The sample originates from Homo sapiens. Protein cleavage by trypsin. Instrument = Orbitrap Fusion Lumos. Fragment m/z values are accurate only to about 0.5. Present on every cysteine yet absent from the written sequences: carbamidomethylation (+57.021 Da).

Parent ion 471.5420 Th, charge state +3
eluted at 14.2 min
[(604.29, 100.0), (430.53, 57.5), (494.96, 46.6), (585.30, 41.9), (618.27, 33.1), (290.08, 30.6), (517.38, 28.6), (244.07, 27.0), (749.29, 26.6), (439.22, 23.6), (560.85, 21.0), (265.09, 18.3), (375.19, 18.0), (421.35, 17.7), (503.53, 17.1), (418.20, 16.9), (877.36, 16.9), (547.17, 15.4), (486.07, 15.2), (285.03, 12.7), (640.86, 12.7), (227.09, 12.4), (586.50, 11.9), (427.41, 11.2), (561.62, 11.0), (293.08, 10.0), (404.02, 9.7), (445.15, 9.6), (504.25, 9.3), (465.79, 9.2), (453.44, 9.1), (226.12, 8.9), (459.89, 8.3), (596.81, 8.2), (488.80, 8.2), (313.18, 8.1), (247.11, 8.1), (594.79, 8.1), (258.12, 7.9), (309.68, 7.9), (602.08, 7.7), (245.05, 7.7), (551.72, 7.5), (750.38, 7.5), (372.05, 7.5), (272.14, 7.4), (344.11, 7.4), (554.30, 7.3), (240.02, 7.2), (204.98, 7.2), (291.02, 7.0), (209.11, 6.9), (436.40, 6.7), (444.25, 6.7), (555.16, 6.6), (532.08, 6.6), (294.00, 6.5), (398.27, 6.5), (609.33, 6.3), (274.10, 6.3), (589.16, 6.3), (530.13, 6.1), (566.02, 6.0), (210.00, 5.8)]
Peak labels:
y2 +N[+0.9840]R: 290.08
y3 +K: 418.20
y4 +E: 547.17
y4++: 274.10
y5 +A: 618.27
y5++: 309.68
y6 +M: 749.29
y6++: 375.19
y7 +Q: 877.36
y7++: 439.22
y9++ +YE: 585.30
b2 +DQ: 244.07
b6++: 398.27
y2-H2O: 272.14
b2-H2O: 226.12
parent-H2O+++: 465.79
y6 iso1: 750.38
Leading candidate: DQYEQMAEKN[+0.9840]R, probability 99%
PTMs: deamidation on N10
Chemical formula: C57H89N17O23S
Precursor mass error: +0.3 ppm
Matched intensity: 32%
Bond coverage: 7 of 10
Organism: Homo sapiens
Neutral mass: 1411.604 Da
Order not fixed by the main ion series: D1-Q2, Y3-E4, N10-R11